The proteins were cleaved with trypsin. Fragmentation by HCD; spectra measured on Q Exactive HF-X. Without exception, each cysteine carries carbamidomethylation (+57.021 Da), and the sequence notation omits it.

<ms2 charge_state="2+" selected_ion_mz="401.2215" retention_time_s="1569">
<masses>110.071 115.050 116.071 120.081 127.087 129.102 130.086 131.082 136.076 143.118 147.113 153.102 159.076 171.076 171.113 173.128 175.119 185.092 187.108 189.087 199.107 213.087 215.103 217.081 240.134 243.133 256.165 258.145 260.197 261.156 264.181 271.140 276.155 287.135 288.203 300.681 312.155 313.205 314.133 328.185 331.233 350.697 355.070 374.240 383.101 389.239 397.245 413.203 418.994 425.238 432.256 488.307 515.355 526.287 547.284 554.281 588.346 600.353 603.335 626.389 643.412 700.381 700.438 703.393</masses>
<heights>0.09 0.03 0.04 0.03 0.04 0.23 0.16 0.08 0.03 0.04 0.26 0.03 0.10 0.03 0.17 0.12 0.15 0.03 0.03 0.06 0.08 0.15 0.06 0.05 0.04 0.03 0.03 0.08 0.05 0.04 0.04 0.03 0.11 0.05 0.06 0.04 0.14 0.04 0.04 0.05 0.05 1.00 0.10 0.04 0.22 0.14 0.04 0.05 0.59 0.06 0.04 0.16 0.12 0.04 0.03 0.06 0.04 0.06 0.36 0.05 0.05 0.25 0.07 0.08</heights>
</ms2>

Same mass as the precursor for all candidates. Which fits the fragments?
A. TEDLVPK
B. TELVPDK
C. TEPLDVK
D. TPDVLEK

Answer D: TPDVLEK. Ion types: b and y; matched: 3 for A, 3 for B, 3 for C and 11 for D.

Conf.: 0.99
Peak assignments:
y1-H2O	129.102
y1-NH3	130.086
y1	147.113
a2	171.113
int PD-CO	185.092
int DV-CO	187.108
b2	199.107
int PD	213.087
int DV	215.103
int LE	243.133
y2-H2O	258.145
y2	276.155
int PDV	312.155
b3	314.133
int DVL	328.185
y6^2+	350.697
y3	389.239
b4	413.203
int PDVL	425.238
y4	488.307
b5	526.287
int PDVLE	554.281
y5	603.335
y6	700.381